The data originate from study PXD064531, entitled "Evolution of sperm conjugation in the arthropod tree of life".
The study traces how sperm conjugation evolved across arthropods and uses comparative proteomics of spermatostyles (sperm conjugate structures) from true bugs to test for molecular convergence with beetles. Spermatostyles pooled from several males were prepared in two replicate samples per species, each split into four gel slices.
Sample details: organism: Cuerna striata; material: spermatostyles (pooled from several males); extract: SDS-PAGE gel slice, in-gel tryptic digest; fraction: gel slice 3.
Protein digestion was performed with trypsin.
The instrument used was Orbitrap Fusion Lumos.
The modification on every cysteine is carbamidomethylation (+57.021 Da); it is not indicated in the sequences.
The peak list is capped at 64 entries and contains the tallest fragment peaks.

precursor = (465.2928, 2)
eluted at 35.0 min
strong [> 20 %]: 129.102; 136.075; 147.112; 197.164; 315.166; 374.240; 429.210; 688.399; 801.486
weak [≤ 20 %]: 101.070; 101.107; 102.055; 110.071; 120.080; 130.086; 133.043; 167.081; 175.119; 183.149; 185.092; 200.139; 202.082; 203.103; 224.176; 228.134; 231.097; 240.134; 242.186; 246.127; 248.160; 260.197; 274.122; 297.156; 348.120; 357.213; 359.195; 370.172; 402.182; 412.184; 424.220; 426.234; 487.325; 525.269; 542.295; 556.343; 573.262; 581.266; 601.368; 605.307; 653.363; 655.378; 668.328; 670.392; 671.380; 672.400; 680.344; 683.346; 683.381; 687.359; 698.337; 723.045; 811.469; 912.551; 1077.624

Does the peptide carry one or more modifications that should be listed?
Nope.

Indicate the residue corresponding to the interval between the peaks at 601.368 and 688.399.
The observed gap, 87.031, agrees with the residue mass of serine (S), 87.032.

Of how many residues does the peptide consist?
Peptide length = 8 residues.

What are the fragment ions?
* 147.112 = y1 +K
* 260.197 = y2 +L
* 374.240 = y3 +N
* 487.325 = y4 +I
* 601.368 = y5 +N
* 688.399 = y6 +S
* 801.486 = y7 +I
* 242.186 = b2 +KI
* 556.343 = b5 +SNI
* 670.392 = b6 +N
* 129.102 = y1-18
* 130.086 = y1-17
* 357.213 = y3-17
* 671.380 = y6-17
* 224.176 = b2-18
* 426.234 = b4-17
* 653.363 = b6-17
* 101.107 = a1
* 297.156 = internal ISN-18
* 315.166 = internal ISN
* 429.210 = internal SNIN

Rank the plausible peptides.
KISNINLK
Confidence: near certain
Other contenders: nothing close

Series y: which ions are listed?
y1, y2, y3, y4, y5, y6 and y7.